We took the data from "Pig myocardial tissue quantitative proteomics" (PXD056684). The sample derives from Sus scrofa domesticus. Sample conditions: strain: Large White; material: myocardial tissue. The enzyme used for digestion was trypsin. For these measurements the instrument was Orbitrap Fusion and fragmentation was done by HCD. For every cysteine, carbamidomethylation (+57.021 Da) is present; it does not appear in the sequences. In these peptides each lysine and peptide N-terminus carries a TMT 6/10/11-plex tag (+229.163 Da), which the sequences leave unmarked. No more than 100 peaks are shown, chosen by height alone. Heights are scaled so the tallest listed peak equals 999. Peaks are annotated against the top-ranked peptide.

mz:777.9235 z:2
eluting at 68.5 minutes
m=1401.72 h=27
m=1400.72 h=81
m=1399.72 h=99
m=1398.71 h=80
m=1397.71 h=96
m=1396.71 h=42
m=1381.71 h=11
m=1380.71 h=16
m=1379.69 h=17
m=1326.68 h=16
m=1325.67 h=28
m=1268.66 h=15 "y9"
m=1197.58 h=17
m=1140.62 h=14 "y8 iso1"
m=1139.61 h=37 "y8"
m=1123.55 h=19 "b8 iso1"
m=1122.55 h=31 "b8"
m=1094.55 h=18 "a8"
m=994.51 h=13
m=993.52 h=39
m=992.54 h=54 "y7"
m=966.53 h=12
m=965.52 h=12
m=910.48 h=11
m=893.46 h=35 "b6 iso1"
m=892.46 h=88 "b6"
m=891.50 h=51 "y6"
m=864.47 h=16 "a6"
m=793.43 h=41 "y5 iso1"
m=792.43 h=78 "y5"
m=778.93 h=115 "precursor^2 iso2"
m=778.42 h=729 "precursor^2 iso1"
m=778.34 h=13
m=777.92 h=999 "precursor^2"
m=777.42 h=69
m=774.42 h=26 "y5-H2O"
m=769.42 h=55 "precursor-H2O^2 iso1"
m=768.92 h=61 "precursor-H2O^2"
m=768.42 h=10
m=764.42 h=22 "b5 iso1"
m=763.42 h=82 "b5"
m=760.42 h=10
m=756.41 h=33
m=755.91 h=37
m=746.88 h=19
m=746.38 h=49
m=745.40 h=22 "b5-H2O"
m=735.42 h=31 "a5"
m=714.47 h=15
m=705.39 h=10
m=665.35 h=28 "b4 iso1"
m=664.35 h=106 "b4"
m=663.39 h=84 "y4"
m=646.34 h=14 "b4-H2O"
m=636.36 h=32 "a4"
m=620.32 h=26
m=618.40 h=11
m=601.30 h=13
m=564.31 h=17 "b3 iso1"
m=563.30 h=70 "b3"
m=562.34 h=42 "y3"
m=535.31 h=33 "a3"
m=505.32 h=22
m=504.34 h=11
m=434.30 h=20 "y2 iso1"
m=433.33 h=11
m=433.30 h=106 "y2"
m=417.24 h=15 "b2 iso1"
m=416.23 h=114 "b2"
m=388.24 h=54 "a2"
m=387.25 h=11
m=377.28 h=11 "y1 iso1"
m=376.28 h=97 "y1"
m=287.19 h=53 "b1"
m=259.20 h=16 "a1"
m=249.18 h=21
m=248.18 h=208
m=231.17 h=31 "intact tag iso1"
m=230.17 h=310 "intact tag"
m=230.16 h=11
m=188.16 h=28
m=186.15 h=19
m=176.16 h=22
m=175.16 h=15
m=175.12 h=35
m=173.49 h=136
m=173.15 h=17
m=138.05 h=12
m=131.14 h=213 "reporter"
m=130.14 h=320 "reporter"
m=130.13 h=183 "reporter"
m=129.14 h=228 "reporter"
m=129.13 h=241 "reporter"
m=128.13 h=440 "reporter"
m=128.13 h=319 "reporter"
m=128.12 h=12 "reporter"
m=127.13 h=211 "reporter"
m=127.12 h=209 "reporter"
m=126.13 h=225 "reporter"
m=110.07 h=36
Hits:
- GEFTVETEGK 99%
Elemental formula: C63[13C]8H113N13[15N]2O23
Calculated mass: 1553.8343 Da
Precursor mass error: -1.2 ppm
Explained intensity: 81%
Bond coverage: 9 of 9